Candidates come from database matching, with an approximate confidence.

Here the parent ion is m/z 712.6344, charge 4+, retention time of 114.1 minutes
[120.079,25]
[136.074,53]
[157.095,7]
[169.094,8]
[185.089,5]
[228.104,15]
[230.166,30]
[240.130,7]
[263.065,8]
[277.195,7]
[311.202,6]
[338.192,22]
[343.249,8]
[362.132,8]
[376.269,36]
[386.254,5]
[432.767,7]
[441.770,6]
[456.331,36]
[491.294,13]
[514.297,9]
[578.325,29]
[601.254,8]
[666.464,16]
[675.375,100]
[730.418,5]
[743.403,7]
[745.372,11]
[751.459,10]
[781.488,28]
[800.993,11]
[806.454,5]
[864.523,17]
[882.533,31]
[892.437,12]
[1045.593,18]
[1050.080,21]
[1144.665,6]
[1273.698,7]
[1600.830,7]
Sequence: [TMT6plex]-LLPLDTYVESPAAVM[Oxidation]DLVPSDK[TMT6plex]
Posterior probability: 99%
Molecular formula: C123[13C]8H213N25[15N]2O40S
Monoisotopic mass: 2846.5393 Da
Precursor error: -10.8 ppm
Backbone bonds with an ion: 12 of 21
From protein: Fucose mutarotase (Fuom, Q8R2K1)
Location: 65-86
Species: Mus musculus
Residues the ladder does not order: P3-L4, S10-V18
Fragment assignments:
* 675.375 = y4
* 136.074 = immonium Y
* 456.331 = b2
* 376.269 = y1
* 882.533 = b6
* 230.166 = whole tag
* 578.325 = y3
* 781.488 = b5
* 338.192 = y4²⁺
* 1045.593 = b7
* 864.523 = b6-H2O
* 666.464 = b4
* 491.294 = y2
* 362.132 = int. VM[Oxidation]D
* 343.249 = b1
* 263.065 = int. M[Oxidation]D
* 169.094 = int. PA
* 601.254 = int. PAAVM[Oxidation]D
* 240.130 = int. PAA
* 157.095 = int. SP-CO
* 1273.698 = b9
* 1144.665 = b8
* 185.089 = int. SP

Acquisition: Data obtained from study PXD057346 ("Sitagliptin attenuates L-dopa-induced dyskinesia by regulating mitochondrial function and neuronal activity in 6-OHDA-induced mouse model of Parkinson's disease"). Material from Mus musculus was analysed. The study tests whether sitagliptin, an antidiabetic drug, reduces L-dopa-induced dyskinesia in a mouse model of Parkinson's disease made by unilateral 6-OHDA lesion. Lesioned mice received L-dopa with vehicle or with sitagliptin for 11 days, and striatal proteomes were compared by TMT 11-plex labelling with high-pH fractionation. Proteins were cut into peptides with trypsin. Which instrument and fragmentation? Orbitrap Exploris 240 and HCD.